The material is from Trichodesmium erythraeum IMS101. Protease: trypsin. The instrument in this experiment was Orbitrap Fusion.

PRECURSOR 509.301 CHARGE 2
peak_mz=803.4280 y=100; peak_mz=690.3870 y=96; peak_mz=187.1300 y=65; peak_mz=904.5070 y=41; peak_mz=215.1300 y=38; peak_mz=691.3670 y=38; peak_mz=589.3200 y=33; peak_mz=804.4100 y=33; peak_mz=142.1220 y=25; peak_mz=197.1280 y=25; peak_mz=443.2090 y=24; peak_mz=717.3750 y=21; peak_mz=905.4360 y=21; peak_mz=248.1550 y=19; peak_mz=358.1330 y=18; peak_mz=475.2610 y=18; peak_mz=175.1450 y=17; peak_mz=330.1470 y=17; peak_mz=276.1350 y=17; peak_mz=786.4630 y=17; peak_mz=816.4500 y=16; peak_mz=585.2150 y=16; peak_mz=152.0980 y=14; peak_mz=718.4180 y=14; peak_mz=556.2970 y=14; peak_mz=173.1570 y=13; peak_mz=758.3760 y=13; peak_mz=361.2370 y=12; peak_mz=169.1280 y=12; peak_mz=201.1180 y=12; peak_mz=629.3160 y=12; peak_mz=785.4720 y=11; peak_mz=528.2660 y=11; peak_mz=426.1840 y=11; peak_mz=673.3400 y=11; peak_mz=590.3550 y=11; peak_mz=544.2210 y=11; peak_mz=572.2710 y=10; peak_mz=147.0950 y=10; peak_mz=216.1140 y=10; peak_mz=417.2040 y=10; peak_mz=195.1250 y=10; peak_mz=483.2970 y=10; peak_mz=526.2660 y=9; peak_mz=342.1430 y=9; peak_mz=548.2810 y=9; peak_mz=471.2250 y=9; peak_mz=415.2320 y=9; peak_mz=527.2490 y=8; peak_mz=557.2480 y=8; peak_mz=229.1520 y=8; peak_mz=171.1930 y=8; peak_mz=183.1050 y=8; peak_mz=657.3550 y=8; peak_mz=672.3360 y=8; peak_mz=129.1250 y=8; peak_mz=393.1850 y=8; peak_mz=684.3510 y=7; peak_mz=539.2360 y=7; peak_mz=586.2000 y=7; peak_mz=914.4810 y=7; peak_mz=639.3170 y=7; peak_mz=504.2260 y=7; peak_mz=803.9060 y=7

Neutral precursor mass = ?
Computed: 1016.587 Da. Method: (m/z − 1.00728) × 2.

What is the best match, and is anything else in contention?
LTLTNNLTK
Match probability: 99%
Other possibilities: -

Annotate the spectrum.
803.4280,y7
690.3870,y6
904.5070,y8
215.1300,b2
589.3200,y5
197.1280,b2-18
248.1550,y2
786.4630,y7-17
361.2370,y3
785.4720,y7-18
673.3400,y6-17
526.2660,b5-17
657.3550,b6
672.3360,y6-18
639.3170,b6-18

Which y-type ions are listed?
y2, y3, y5, y6, y7 and y8.